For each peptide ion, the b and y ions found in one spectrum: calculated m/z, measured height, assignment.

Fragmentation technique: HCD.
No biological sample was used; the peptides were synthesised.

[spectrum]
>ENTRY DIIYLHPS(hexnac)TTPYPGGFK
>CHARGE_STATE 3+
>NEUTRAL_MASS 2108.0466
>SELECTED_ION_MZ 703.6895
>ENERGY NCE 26
|m/z|I|assignment|
|---|---|---|
|147.113|2.0|y1|
|229.118|50.0|b2|
|294.181|2.0|y2|
|342.202|20.0|b3|
|383.200|6.0|y7²⁺|
|505.266|44.0|b4|
|618.350|11.0|b5|
|746.359|9.0|y12²⁺|
|755.409|35.0|b6|
|765.393|20.0|y7|
|802.896|2.0|b12²⁺|
|866.441|2.0|y8|
|884.433|36.0|y14²⁺|
|940.975|100.0|y15²⁺|
|1354.652|9.0|y11|

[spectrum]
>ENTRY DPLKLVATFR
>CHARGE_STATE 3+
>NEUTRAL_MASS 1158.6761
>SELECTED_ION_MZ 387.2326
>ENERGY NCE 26
|m/z|I|assignment|
|---|---|---|
|175.119|11.0|y1|
|212.121|7.0|y3²⁺|
|213.087|9.0|b2|
|247.640|5.0|y4²⁺|
|322.187|31.0|y2|
|326.171|10.0|b3|
|417.763|10.0|y7²⁺|
|423.235|72.0|y3|
|454.266|14.0|b4|
|474.305|8.0|y8²⁺|
|494.272|100.0|y4|
|522.832|6.0|y9²⁺|
|567.350|26.0|b5|
|593.341|20.0|y5|
|666.419|11.0|b6|
|706.425|23.0|y6|
|737.456|1.0|b7|
|834.520|2.0|y7|

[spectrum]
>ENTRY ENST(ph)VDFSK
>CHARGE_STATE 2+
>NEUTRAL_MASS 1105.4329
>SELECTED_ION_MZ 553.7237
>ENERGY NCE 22
|m/z|I|assignment|
|---|---|---|
|147.113|6.0|y1|
|234.145|17.0|y2|
|244.093|11.0|b2|
|331.125|3.0|b3|
|381.213|17.0|y3|
|432.181|10.0|y7²⁺|
|489.202|6.0|y8²⁺|
|496.240|100.0|y4|
|512.139|1.0|b4|
|595.309|20.0|y5|
|611.207|2.0|b5|
|726.234|2.0|b6|
|776.323|9.0|y6|
|863.355|26.0|y7|
|960.335|1.0|b8|
|977.398|3.0|y8|

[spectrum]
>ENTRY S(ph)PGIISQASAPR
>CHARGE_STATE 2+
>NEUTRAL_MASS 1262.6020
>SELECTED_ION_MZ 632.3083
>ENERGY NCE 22
|m/z|I|assignment|
|---|---|---|
|265.058|6.0|b2|
|272.172|13.0|y2|
|322.080|5.0|b3|
|343.209|5.0|y3|
|415.230|4.0|y8²⁺|
|430.241|6.0|y4|
|435.164|33.0|b4|
|471.772|3.0|y9²⁺|
|501.278|7.0|y5|
|548.248|11.0|b5|
|548.809|6.0|y11²⁺|
|629.337|7.0|y6|
|716.369|55.0|y7|
|829.453|100.0|y8|
|942.537|15.0|y9|

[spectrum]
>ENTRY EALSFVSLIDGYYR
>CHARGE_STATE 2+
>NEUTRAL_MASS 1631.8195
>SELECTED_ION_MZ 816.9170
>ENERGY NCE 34
|m/z|I|assignment|
|---|---|---|
|175.119|10.0|y1|
|201.087|40.0|b2|
|314.171|8.0|b3|
|338.182|6.0|y2|
|401.203|5.0|b4|
|501.246|2.0|y3|
|548.271|3.0|b5|
|558.267|81.0|y4|
|647.340|1.0|b6|
|673.294|24.0|y5|
|786.378|32.0|y6|
|899.462|21.0|y7|
|986.494|100.0|y8|
|1085.563|56.0|y9|
|1232.631|31.0|y10|
|1319.663|41.0|y11|
|1432.747|5.0|y12|

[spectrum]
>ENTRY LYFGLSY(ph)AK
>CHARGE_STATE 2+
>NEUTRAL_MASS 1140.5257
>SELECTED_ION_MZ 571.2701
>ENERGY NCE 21
|m/z|I|assignment|
|---|---|---|
|147.113|3.0|y1|
|277.155|59.0|b2|
|424.223|8.0|b3|
|433.196|14.0|y7²⁺|
|481.245|4.0|b4|
|514.728|5.0|y8²⁺|
|548.212|16.0|y4|
|594.329|4.0|b5|
|661.296|8.0|y5|
|718.317|31.0|y6|
|865.386|100.0|y7|
|1028.449|5.0|y8|

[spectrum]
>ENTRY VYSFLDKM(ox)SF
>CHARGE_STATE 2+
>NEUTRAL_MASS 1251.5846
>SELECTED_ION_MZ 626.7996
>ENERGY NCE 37
|m/z|I|assignment|
|---|---|---|
|166.086|53.0|y1|
|253.118|20.0|y2|
|263.139|100.0|b2|
|350.171|28.0|b3|
|400.154|30.0|y3|
|528.249|39.0|y4|
|643.276|44.0|y5|
|756.360|32.0|y6|
|903.428|15.0|y7|
|990.460|28.0|y8|